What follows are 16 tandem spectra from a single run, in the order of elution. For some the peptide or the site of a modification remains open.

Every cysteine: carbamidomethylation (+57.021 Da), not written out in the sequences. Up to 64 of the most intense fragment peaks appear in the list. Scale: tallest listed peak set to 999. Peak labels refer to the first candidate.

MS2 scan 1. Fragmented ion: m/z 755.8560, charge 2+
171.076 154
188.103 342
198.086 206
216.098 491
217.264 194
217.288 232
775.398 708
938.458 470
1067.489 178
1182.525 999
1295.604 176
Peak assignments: 188.10 a(2) | 198.09 b(2)-H2O | 216.10 b(2) | 775.40 y(7) | 938.46 y(8) | 1067.49 y(9) | 1182.53 y(10) | 1295.60 y(11)
Call: NTIDEYGLTEQ[Deamidated]AR
Match probability: 80%

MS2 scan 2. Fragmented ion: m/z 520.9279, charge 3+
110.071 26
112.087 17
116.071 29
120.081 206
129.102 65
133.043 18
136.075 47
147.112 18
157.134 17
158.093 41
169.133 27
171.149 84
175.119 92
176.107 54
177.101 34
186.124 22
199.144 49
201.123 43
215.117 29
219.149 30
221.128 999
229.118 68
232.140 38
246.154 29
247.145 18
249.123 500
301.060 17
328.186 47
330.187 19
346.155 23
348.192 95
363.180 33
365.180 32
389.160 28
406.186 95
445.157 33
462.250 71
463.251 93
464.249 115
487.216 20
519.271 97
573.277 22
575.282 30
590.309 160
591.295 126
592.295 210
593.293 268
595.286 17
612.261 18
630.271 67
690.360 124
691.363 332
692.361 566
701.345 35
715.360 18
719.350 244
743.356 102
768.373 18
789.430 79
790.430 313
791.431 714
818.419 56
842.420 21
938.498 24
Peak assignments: 112.09 R-NH3 immonium | 133.04 C(cam) immonium | 158.09 y(1)-NH3 | 175.12 y(1) | 186.12 b(2) | 246.15 y(2) | 363.18 b(7)-H2O++ | 389.16 y(3)-NH3 | 406.19 y(3) | 487.22 b(5) | 519.27 y(4) | 573.28 y(5)-NH3 | 590.31 y(5) | 612.26 b(6)-H2O | 630.27 b(6) | 701.35 y(6)-H2O | 715.36 a(7) | 719.35 y(6) | 743.36 b(7) | 818.42 y(7) | 842.42 b(8)
Call: GKDDAE[Methyl]LVEALCAR
Match probability: 85%
Modified residues: methylation on E6 | Error: +0.3 ppm | Source protein: Aldehyde-alcohol dehydrogenase (adhE, A0AAX1K2M4) | Stretches of unproven order: G1-K2, D3-A5

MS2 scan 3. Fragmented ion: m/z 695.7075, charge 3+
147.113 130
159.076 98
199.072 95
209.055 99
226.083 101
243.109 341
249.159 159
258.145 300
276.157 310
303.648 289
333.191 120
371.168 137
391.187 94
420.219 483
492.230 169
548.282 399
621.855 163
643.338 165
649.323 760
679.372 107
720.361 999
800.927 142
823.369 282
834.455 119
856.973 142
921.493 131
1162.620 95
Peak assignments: 147.11 y(1) | 226.08 b(2)-NH3 | 243.11 b(2) | 258.15 y(2)-H2O | 276.16 y(2) | 371.17 b(3) | 391.19 y(3) | 492.23 y(4) | 621.86 y(11)++ | 679.37 y(12)++ | 856.97 y(15)++
Call: NQQILEDARPSIIITDEK as its M+2 isotope
Match probability: 90%
Modified residues: none | Source protein: Gramicidin S synthetase (SMU_1341c, Q8DTJ6) | Stretches of unproven order: N1-Q2, I4-E6, A8-I14

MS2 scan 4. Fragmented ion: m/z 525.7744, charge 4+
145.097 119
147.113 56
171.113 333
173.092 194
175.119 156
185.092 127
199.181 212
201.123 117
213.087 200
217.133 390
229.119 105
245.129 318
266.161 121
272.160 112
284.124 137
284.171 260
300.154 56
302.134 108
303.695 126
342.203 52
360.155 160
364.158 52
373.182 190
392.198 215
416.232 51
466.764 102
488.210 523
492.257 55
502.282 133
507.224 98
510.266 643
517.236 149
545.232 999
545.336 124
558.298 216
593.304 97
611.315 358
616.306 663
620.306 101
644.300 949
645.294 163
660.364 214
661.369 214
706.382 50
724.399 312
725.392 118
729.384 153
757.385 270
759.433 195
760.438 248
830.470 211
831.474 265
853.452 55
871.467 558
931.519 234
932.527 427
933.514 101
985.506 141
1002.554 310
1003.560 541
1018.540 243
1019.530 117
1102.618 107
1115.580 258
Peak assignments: 147.11 y(1) | 185.09 internal-DP-CO | 201.12 internal-ID-CO | 213.09 internal-DP | 217.13 internal-PF-CO | 229.12 internal-ID | 245.13 internal-PF | 266.16 y(2)-H2O | 284.17 y(2) | 342.20 internal-IID | 360.16 internal-DPF | 364.16 internal-PEH | 373.18 b(3) | 392.20 internal-PFF | 488.21 b(4) | 492.26 y(4)-H2O | 507.22 internal-DPFF | 510.27 y(4) | 517.24 a(5) | 545.23 b(5) | 558.30 y(9)++ | 593.30 y(5)-H2O | 611.32 y(5) | 616.31 a(6) | 644.30 b(6) | 706.38 y(6)-H2O | 724.40 y(6) | 729.38 a(7) | 757.39 b(7) | 871.47 y(7) | 1018.54 y(8) | 1115.58 y(9)
Call: RSEN[Deamidated]GVIIDPFFLTPEHK
Match probability: 90%
Modified residues: deamidation on N4 | Error: -0.1 ppm | Source protein: Inosine-5'-monophosphate dehydrogenase (guaB, A0AAX1K1D5) | Stretches of unproven order: R1-E3, I8-D9, P15-E16

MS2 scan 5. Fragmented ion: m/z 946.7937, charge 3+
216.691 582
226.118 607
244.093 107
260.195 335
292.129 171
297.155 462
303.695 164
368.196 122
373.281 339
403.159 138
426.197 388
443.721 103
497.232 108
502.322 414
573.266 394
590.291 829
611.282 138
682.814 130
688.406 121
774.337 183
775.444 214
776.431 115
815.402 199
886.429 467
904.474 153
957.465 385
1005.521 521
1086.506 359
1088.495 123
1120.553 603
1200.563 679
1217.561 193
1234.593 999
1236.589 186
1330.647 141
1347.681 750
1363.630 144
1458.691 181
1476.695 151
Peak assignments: 226.12 internal-PQ | 244.09 internal-EN | 260.20 y(2) | 292.13 internal-YQ | 297.16 b(3)-NH3 | 373.28 y(3) | 403.16 internal-ESW | 426.20 internal-Q[Deamidated]PQA | 443.72 b(8)++ | 497.23 internal-PQAAE | 502.32 y(4) | 573.27 b(5)-NH3 | 590.29 b(5) | 688.41 y(5) | 775.44 y(6) | 815.40 b(7) | 886.43 b(8) | 904.47 y(7) | 957.47 b(9) | 1005.52 y(8) | 1086.51 b(10) | 1120.55 y(9) | 1200.56 b(11) | 1217.56 y(10)-NH3 | 1234.59 y(10) | 1330.65 y(11)-NH3 | 1347.68 y(11) | 1363.63 b(12) | 1458.69 y(12)-NH3
Call: KANFQ[Deamidated]PQAAENYQLNDTESWEIIK
Match probability: 50%
Other candidates: KAN[Deamidated]FQPQAAENYQLNDTESWEIIK (45%)
Localization is not certain.
Source protein: Arginine--tRNA ligase (argS, A0AAX1K168)

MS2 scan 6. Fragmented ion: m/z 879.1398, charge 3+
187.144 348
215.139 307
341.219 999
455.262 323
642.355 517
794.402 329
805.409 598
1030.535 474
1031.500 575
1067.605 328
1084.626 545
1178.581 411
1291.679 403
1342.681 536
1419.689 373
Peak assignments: 187.14 internal-TI-CO | 215.14 internal-TI | 341.22 y(3) | 455.26 y(4) | 642.36 b(6) | 805.41 b(7) | 1031.50 b(9) | 1067.61 y(10)-NH3 | 1084.63 y(10) | 1178.58 b(10) | 1419.69 b(13)-H2O
Call: KGDIDIYPEFTGTITSSLLKNPPK as its M+1 isotope
Match probability: 90%
Modified residues: none | Source protein: ABC transporter permease/substrate-binding protein (IGS65_002775, A0AAX1K3S1) | Stretches of unproven order: K1-I6, P8-E9, T11-I14, T15-K20, P22-K24

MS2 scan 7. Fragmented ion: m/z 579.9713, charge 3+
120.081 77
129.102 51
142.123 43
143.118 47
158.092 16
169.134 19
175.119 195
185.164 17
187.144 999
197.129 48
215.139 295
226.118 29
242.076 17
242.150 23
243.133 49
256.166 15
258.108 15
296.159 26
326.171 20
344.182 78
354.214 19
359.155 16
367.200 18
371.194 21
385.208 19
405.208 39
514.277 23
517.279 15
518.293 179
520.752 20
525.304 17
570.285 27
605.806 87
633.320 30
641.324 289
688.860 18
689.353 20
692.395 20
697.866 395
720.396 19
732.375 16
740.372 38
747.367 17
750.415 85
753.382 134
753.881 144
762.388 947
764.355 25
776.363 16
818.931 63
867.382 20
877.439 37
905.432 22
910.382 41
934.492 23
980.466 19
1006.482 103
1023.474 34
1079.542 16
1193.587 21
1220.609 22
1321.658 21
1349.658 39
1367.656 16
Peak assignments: no assignments
Call: no confident match

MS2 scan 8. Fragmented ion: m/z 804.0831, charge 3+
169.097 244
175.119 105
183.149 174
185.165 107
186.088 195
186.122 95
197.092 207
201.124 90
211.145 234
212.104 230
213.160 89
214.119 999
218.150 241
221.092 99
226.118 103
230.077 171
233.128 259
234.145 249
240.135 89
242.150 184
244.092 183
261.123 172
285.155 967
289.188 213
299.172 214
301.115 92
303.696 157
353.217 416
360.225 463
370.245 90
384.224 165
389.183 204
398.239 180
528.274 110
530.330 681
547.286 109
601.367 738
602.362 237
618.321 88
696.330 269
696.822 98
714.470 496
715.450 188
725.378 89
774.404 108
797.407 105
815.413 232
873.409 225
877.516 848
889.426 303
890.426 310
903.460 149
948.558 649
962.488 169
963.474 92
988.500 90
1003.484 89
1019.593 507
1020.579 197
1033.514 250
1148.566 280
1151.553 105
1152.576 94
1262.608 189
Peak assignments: 201.12 y(2)-NH3 | 214.12 internal-AAA | 218.15 y(2) | 226.12 b(2)-NH3 | 242.15 internal-LAG | 289.19 y(3) | 301.12 internal-ADN | 360.23 y(4) | 528.27 b(5) | 530.33 y(6) | 601.37 y(7) | 696.33 b(13)++ | 797.41 b(8)-H2O | 815.41 b(8) | 877.52 y(9) | 948.56 y(10) | 962.49 b(9) | 1019.59 y(11) | 1033.51 b(10) | 1148.57 b(11) | 1262.61 b(12)
Call: KNN[Deamidated]VASVTFADNEAAYLAGIAAAK
Match probability: 65%
Other candidates: KN[Deamidated]NVASVTFADNEAAYLAGIAAAK (30%)
Localization is not certain.
Source protein: BMP family protein (lpp, Q4U3W7)

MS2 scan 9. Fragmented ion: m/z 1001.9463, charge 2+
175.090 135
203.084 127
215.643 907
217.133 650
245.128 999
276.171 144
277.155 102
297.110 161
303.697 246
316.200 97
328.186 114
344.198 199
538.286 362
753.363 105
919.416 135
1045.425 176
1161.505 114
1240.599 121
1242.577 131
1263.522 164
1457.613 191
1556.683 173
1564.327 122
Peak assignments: 175.09 a(2) | 203.08 b(2) | 297.11 y(2) | 344.20 internal-PFV | 538.29 y(4) | 1457.61 y(12) | 1556.68 y(13)
Call: AMPFVNQNDDDAFKIYN[Deamidated]
Match probability: 85%
Modified residues: deamidation on N17 | Error: +0.1 ppm | Source protein: Ketol-acid reductoisomerase (NADP(+)) (ilvC, Q8DW43) | Stretches of unproven order: A1-M2, P3-F4, N6-F13, K14-I15, Y16-N17

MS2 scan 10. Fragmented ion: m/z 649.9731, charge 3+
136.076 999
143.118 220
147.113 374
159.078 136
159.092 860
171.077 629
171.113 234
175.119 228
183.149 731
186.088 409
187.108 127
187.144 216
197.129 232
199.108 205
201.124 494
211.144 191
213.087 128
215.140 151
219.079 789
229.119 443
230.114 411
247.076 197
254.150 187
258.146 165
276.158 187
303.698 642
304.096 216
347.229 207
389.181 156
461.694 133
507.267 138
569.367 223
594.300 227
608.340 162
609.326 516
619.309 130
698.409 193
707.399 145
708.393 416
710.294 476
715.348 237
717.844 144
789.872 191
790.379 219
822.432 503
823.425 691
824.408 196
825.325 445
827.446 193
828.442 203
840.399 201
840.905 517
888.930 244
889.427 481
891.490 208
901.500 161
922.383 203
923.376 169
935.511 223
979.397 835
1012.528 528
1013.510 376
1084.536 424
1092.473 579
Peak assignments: 147.11 y(1) | 219.08 a(2) | 247.08 b(2) | 258.15 y(2)-H2O | 276.16 y(2) | 304.10 b(3) | 461.69 y(8)++ | 710.29 y(6) | 825.33 y(7) | 922.38 y(8) | 979.40 y(9) | 1092.47 y(10)
Call: DMGLTQPILGPDGFN[Deamidated]DEK
Match probability: 90%
Modified residues: deamidation on N15 | Error: +2.2 ppm | Source protein: ABC transporter substrate-binding protein (IGS65_000420, A0AAX1K2I9) | Stretches of unproven order: D1-M2, L4-I8, G13-D16

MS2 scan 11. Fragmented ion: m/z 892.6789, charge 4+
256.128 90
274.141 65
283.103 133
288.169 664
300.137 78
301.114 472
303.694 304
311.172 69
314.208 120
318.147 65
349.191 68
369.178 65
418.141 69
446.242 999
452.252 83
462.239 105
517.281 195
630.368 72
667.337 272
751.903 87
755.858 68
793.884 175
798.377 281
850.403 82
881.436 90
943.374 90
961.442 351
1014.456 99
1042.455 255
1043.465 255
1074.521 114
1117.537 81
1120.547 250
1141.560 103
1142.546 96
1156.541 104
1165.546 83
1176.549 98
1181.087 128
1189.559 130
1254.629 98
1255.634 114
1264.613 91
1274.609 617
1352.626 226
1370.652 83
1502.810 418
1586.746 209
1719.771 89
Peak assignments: 283.10 b(3)-H2O | 301.11 b(3) | 314.21 internal-SLL | 452.25 y(4) | 667.34 y(6) | 798.38 y(7) | 961.44 y(8) | 1074.52 y(9) | 1165.55 y(20)-NH3++ | 1189.56 y(10) | 1352.63 y(11) | 1719.77 y(14)
Call: DGQIIEQGNHQSLLADKGFYYDLYMSQFSAK as its M+1 isotope
Match probability: 85%
Modified residues: none | Source protein: ABC transporter ATP-binding protein (IGS65_003640, A0AAX1K461) | Stretches of unproven order: D1-Q3, I4-K17, G18-Y20, S26-Q27, F28-K31

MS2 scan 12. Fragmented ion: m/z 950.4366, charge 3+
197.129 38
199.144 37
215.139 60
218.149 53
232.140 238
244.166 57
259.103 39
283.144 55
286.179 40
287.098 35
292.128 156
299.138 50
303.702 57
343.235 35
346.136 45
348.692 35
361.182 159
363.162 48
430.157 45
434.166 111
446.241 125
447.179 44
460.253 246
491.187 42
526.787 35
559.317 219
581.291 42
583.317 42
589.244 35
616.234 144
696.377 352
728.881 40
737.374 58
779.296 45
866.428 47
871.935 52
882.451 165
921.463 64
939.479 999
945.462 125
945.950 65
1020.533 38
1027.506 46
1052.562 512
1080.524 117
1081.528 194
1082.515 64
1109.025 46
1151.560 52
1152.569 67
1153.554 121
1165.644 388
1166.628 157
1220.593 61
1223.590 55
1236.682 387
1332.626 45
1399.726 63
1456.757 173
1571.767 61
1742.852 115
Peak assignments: 199.14 internal-VV | 232.14 y(2) | 287.10 internal-GND | 292.13 internal-GYA | 348.69 y(6)++ | 361.18 y(3) | 430.16 b(5)-H2O | 434.17 internal-FGND | 460.25 y(4) | 526.79 y(9)++ | 559.32 y(5) | 583.32 y(10)++ | 616.23 b(6)-H2O | 696.38 y(6) | 728.88 y(13)++ | 779.30 b(7)-H2O | 871.94 y(16)++ | 882.45 y(7) | 921.46 y(8)-H2O | 939.48 y(8) | 945.46 y(17)++ | 1052.56 y(9) | 1165.64 y(10) | 1236.68 y(11) | 1399.73 y(12) | 1456.76 y(13) | 1571.77 y(14) | 1742.85 y(16)
Call: TSSGN[Deamidated]WYYFGNDGYALIGWHVVEGR
Match probability: 15%
Other candidates: TSSGNWYYFGNDGYALIGWHVVEGR as its M+1 isotope (10%)

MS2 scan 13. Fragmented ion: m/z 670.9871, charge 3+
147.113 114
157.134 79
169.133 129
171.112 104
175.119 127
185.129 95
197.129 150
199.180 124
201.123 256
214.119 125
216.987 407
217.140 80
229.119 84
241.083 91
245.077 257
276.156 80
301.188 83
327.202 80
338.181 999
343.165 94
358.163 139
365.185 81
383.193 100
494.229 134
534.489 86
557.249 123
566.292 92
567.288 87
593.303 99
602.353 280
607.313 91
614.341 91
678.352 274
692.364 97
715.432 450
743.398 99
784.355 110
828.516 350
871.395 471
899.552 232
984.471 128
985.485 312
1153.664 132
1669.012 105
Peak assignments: 175.12 y(1) | 245.08 b(2) | 338.18 y(2) | 358.16 b(3) | 566.29 y(4) | 784.36 y(6) | 871.40 y(7) | 984.47 y(8)
Call: EDLLN[Deamidated]DEPVLSSMLDYR as its M+1 isotope
Match probability: 50%
Other candidates: EDLLNDEPVLSSMLDYR as its M+2 isotope (40%)
Either deamidation, or the instrument picked a heavier isotope.
Source protein: Phosphoserine aminotransferase (serC, Q8DSV3)

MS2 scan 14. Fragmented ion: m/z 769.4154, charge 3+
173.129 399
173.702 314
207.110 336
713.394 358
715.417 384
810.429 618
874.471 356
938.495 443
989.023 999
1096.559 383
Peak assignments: 173.13 a(2) | 874.47 y(14)++ | 938.50 y(15)++ | 989.02 y(16)++ | 1096.56 y(18)++
Call: ISQTQQTQWLRDIINSFVK as its M+1 isotope
Match probability: 60%

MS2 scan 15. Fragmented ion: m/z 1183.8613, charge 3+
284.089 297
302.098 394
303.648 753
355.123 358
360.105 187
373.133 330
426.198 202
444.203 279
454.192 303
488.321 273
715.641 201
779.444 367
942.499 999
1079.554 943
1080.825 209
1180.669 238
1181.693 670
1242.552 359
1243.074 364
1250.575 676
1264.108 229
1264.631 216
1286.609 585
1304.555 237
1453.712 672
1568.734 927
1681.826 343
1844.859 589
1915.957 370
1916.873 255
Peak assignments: 284.09 b(3)-H2O | 302.10 b(3) | 355.12 b(4)-H2O | 373.13 b(4) | 454.19 b(5)-H2O | 488.32 y(4) | 779.44 y(6) | 942.50 y(7) | 1079.55 y(8) | 1250.58 y(20)++ | 1453.71 y(11) | 1568.73 y(12) | 1681.83 y(13) | 1844.86 y(14) | 1915.96 y(15)
Call: EGDAVDDEFAPNMNQAYIDCTLHYYQSLLR as its M+1 isotope
Match probability: 80%

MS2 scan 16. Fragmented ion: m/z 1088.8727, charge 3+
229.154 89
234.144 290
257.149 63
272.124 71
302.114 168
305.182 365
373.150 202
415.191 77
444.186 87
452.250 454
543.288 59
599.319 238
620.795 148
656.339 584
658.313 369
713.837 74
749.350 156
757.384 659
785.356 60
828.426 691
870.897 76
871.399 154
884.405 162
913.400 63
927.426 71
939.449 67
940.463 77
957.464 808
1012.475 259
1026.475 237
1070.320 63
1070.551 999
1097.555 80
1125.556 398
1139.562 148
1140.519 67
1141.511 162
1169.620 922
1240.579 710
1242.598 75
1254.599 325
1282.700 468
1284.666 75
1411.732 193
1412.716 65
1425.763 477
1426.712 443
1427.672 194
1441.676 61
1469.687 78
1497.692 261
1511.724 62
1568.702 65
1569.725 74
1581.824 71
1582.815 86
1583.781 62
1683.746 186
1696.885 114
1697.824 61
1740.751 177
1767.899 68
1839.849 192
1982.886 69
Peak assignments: 229.15 internal-E[Methyl]I-CO | 234.14 y(2) | 257.15 internal-E[Methyl]I | 272.12 internal-DGV | 302.11 internal-DW | 305.18 y(3) | 373.15 internal-DWA | 444.19 internal-DWAA | 452.25 y(4) | 543.29 b(5) | 599.32 y(5) | 620.80 b(11)++ | 656.34 y(6) | 658.31 b(6) | 713.84 b(12)++ | 749.35 b(13)++ | 757.38 y(7) | 828.43 y(8) | 870.90 b(16)++ | 871.40 b(16)++ isotope | 884.41 b(8) | 939.45 y(9)-H2O | 957.46 y(9) | 1012.48 b(9) | 1070.55 y(10) | 1097.56 a(10) | 1125.56 b(10) | 1169.62 y(11) | 1240.58 b(11) | 1254.60 b(23)++ | 1282.70 y(12) | 1425.76 y(13) | 1497.69 b(13) | 1581.82 y(15) | 1582.82 y(15) isotope | 1683.75 b(15) | 1696.89 y(16) | 1740.75 b(16) | 1767.90 y(17) | 1839.85 b(17) | 1982.89 b(18)
Call: VSAERDPEQIDWAADGVE[Methyl]IVLEATGFFASK
Match probability: 90%
Modified residues: methylation on E18 | Error: -0.7 ppm | Source protein: Glyceraldehyde-3-phosphate dehydrogenase (gapC, Q8DVV3) | Stretches of unproven order: V1-R5, P7-E8, S29-K30

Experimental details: Species sampled: Streptococcus mutans serotype C. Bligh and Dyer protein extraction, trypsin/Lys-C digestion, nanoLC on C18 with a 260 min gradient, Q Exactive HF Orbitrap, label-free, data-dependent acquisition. Experimental condition: material: cytoplasmic membrane; medium: Terleckyj defined medium; genotype: srtA deletion. Digest: trypsin. MS/MS acquired on Q Exactive HF.